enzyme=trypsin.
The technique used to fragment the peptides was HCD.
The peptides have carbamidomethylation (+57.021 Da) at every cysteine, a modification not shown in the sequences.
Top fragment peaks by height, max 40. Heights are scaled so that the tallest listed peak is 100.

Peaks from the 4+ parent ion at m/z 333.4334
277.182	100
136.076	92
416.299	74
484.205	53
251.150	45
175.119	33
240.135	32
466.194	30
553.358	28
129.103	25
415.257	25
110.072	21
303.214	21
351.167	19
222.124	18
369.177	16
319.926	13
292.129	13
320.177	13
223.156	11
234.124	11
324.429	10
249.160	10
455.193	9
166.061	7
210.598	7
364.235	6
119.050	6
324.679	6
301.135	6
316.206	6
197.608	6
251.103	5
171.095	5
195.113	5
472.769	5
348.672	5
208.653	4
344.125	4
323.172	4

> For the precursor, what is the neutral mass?
1329.704 Da, the result of (m/z minus 1.00728) times 4.

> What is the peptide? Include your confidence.
1) EKEDYLHLKR - almost certain

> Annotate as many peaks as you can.
277.182 → y4++
136.076 → imm. Y
416.299 → y3
484.205 → b4-H2O
251.150 → int(LH)
175.119 → y1
240.135 → b2-H2O
553.358 → y4
415.257 → y6++
110.072 → imm. H
303.214 → y2
369.177 → b3-H2O
223.156 → int(LH-CO)
364.235 → int(LHL)
472.769 → y7++
208.653 → y3++

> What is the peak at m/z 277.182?
The peak at m/z 277.182 is y4++: the last 4 residues (HLKR), charge 2+.

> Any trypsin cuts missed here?
Missed cleavage count: 2; located after K2 and K9.